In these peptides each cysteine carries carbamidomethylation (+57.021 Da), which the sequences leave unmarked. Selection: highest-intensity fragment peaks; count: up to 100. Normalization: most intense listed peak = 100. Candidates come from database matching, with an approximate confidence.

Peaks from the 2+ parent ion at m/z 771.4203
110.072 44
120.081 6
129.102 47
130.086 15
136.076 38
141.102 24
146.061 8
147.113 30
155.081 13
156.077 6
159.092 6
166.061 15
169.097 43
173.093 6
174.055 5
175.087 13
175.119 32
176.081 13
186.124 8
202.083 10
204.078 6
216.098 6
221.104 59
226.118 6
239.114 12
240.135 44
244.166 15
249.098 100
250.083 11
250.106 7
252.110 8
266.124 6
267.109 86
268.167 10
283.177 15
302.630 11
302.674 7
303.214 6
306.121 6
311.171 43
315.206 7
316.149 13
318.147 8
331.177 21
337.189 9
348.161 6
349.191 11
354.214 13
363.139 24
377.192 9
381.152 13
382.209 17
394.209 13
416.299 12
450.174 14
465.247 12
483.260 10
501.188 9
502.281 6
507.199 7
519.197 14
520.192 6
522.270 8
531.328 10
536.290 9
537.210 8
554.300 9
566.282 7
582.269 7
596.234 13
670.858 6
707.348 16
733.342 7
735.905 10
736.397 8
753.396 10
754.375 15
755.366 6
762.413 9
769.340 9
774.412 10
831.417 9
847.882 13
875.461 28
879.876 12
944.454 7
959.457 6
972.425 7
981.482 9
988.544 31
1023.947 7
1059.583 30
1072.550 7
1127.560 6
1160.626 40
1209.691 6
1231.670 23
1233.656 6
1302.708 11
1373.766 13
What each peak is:
- 175.119: y(1) +R
- 303.214: y(2) +K
- 416.299: y(3) +L
- 531.328: y(4) +D
- 774.412: y(6) +QD
- 875.461: y(7) +T
- 988.544: y(8) +L
- 1059.583: y(9) +A
- 1160.626: y(10) +T
- 1231.670: y(11) +A
- 1302.708: y(12) +A
- 735.905: y(14)++ +PA
- 169.097: b(2) +AP
- 240.135: b(3) +A
- 311.171: b(4) +A
- 382.209: b(5) +A
- 483.260: b(6) +T
- 554.300: b(7) +A
- 465.247: b(6)-H2O
- 536.290: b(7)-H2O
- 141.102: a(2)
- 283.177: a(4)
- 354.214: a(5)
- 762.413: precursor-H2O++
Proposed peptide: APAAATALTQDDLKR
Chance of being right: 0.99
Modified residues: none
Chemical formula: C65H112N20O23
Monoisotopic mass: 1540.8209 Da
Mass error: +3.3 ppm
Protein: ribose-5-phosphate isomerase (LOC100840549, I1H368)
Species: Brachypodium distachyon
Neutral mass: 1540.826 Da
Cleavage: one end was not made by the enzyme

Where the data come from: In terms of species, the sample is from Brachypodium distachyon. Sample conditions: material: leaf; health: healthy; extract: co-immunoprecipitation eluate, in-gel trypsin digest. Cleaved with trypsin. Instrument: Q Exactive HF; fragmentation: HCD.